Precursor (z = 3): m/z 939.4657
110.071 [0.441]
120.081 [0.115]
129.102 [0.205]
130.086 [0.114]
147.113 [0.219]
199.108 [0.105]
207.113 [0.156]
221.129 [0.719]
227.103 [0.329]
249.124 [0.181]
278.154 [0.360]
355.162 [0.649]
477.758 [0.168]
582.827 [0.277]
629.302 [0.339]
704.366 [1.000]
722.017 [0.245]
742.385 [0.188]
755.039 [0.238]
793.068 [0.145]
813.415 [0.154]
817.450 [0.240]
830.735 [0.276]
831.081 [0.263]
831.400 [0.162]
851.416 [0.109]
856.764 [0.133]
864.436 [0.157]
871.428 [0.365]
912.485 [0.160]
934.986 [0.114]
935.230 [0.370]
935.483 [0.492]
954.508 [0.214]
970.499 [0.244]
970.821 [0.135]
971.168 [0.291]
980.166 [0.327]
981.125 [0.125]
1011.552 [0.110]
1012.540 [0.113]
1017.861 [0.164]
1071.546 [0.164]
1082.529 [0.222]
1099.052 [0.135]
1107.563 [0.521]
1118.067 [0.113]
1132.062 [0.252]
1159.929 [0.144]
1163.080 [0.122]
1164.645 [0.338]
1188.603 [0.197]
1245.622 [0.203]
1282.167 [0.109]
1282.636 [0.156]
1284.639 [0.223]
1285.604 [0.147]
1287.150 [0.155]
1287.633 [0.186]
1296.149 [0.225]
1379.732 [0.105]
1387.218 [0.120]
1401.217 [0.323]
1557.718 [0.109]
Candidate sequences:
1) TFPEQPLTFVVEENNTVEISSNHGK (90%)
Precursor error: +3.1 ppm | Share of listed intensity explained: 35% | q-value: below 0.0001 | Source protein: Beta sliding clamp (Celly_3202, F0REK4) | Protein's organism: Cellulophaga lytica | Precursor neutral mass: 2815.375 Da | Residues whose order the peaks leave open: T1-F2, P3-Q5, P6-L7, T8-V11, E12-N15, S20-G24
What each peak is:
221.129,a2+
355.162,int(PEQ)
1107.563,y20++
110.071,imm. H
871.428,y8+
629.302,y6+
970.499,y9+
1284.639,y23++
147.113,y1+
129.102,y1-H2O+
742.385,y7+
249.124,b2+
1071.546,y10+
813.415,b7+
1099.052,y20-NH3++
856.764,y23+++
1163.080,y21-NH3++
120.081,imm. F
130.086,y1-NH3+
1557.718,y14+

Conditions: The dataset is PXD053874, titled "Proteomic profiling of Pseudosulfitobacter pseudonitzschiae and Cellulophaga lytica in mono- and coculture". Species in the dataset: Cellulophaga lytica and Pseudosulfitobacter pseudonitzschiae. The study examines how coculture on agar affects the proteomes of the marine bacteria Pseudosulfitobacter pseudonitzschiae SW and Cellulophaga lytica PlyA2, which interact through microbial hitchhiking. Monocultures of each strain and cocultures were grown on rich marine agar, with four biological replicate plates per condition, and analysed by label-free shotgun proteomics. Sample details: material: cells from agar colonies; medium: RMAR agar (1.2% agar). The digestion used trypsin. The spectra come from Orbitrap Exploris 480, and fragmentation was by HCD.